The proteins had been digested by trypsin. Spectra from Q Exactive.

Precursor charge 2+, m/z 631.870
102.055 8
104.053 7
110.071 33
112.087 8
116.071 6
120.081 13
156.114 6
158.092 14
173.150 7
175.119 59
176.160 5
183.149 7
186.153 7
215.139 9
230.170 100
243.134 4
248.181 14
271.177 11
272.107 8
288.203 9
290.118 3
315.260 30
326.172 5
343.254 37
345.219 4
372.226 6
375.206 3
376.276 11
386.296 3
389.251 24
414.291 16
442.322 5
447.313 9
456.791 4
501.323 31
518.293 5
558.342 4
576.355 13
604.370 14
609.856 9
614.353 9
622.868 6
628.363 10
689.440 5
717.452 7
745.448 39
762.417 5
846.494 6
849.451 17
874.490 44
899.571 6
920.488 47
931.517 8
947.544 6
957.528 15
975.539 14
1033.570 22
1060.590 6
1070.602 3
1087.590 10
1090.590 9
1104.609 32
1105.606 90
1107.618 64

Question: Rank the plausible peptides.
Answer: (+229.16)-LASMLETLR (almost certain, 99%)

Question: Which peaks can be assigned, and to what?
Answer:
m/z 175.119: y(1) +R
m/z 288.203: y(2) +L
m/z 389.251: y(3) +T
m/z 518.293: y(4) +E
m/z 762.417: y(6) +ML
m/z 849.451: y(7) +S
m/z 920.488: y(8) +A
m/z 343.254: b(1) +(+229.16)-L
m/z 414.291: b(2) +A
m/z 501.323: b(3) +S
m/z 745.448: b(5) +ML
m/z 874.490: b(6) +E
m/z 975.539: b(7) +T
m/z 158.092: y(1)-NH3
m/z 271.177: y(2)-NH3
m/z 372.226: y(3)-NH3
m/z 614.353: b(4)-H2O
m/z 957.528: b(7)-H2O
m/z 1070.602: b(8)-H2O
m/z 315.260: a(1)
m/z 386.296: a(2)
m/z 717.452: a(5)
m/z 846.494: a(6)
m/z 947.544: a(7)
m/z 622.868: p-H2O^2+
m/z 215.139: TL internal
m/z 243.134: LE internal
m/z 272.107: ASM-H2O internal
m/z 290.118: ASM internal
m/z 102.055: Imm-E
m/z 104.053: Imm-M
m/z 112.087: Imm-R-NH3
m/z 230.170: tag ion

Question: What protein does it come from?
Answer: Caveolae-associated protein 3 (CAVIN3, Q969G5), residues 32 to 40.